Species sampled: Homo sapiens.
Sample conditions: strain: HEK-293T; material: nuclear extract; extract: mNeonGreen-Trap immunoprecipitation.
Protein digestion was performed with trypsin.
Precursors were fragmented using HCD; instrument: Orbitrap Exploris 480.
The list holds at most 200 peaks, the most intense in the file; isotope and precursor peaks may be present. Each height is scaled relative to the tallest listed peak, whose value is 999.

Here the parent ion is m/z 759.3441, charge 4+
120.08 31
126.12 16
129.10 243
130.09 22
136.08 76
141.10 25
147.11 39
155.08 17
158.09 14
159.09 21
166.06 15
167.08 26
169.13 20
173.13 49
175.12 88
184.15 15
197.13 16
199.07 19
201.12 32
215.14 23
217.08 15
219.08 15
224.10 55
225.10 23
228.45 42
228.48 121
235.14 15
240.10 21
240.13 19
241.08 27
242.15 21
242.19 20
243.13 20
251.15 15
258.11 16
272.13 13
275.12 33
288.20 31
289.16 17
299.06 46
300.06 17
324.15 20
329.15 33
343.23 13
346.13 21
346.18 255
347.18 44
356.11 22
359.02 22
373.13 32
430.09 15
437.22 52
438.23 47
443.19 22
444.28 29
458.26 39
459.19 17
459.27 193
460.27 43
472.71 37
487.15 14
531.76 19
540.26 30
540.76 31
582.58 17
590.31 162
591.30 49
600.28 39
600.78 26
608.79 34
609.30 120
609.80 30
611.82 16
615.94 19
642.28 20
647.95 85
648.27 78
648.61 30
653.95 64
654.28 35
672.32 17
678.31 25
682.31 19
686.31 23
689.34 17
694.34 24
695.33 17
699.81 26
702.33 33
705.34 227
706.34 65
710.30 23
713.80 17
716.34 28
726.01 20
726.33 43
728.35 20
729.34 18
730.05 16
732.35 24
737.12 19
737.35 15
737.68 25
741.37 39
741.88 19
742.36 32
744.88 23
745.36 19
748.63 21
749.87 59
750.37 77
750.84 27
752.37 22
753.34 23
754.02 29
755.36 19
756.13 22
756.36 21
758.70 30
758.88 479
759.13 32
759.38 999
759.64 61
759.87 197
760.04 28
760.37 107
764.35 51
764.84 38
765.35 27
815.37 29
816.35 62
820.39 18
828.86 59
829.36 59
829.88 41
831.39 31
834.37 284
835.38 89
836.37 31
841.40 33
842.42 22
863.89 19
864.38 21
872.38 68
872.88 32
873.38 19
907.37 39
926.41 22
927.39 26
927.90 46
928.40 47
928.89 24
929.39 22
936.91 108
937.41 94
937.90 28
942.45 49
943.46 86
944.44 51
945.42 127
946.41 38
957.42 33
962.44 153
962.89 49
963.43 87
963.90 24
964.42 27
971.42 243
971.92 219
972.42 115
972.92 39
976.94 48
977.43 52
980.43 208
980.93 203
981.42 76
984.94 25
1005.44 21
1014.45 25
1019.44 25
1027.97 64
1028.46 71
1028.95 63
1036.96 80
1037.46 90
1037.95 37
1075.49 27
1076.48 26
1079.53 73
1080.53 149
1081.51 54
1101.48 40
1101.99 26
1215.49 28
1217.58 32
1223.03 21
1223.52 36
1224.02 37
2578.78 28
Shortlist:
1) KLTDTSKDEENHEESESLQEDMLGNR, confident
Modifications: none | Error: +0.1 ppm | Backbone bonds with an ion: 16 of 25 | From protein: Cell division cycle and apoptosis regulator protein 1 (CCAR1, Q8IX12) | Taxon: Homo sapiens | Order taken from the database: K1-L2, T5-E13
Labelled peaks: {"158.09": "y1-NH3", "173.13": "int. SL-CO", "175.12": "y1", "197.13": "int. LT-H2O", "199.07": "int. TD-H2O", "201.12": "int. SL", "215.14": "int. LT", "217.08": "int. TD", "240.10": "int. QE-H2O", "242.15": "int. LQ", "242.19": "b2", "258.11": "int. QE", "272.13": "y2-NH3", "289.16": "y2", "329.15": "y3-NH3", "343.23": "b3", "346.18": "y3", "458.26": "b4", "459.27": "y4", "460.27": "y4 isotope", "472.71": "y8-H2O²⁺", "590.31": "y5", "653.95": "b17³⁺", "654.28": "b17³⁺ isotope", "705.34": "y6", "706.34": "y6 isotope", "755.36": "b13-H2O²⁺", "764.35": "b13²⁺", "828.86": "b14²⁺", "829.36": "b14²⁺ isotope", "834.37": "y7", "835.38": "y7 isotope", "872.38": "b15²⁺", "927.90": "b16-H2O²⁺", "928.40": "b16-H2O²⁺ isotope", "928.89": "b16-H2O²⁺ 2nd isotope", "929.39": "b16-H2O²⁺ 3rd isotope", "936.91": "b16²⁺", "937.41": "b16²⁺ isotope", "944.44": "y8-H2O", "945.42": "y8-NH3", "946.41": "y8-NH3 isotope", "962.44": "y8", "963.43": "y8 isotope", "971.42": "b17-H2O²⁺", "971.92": "b17-H2O²⁺ isotope", "972.42": "b17-H2O²⁺ 2nd isotope", "972.92": "b17-H2O²⁺ 3rd isotope", "980.43": "b17²⁺", "980.93": "b17²⁺ isotope", "1027.97": "b18-H2O²⁺", "1028.46": "b18-NH3²⁺", "1028.95": "b18-NH3²⁺ isotope", "1036.96": "b18²⁺", "1037.46": "b18²⁺ isotope", "1223.03": "b21²⁺", "1223.52": "b21²⁺ isotope", "1224.02": "b21²⁺ 2nd isotope"}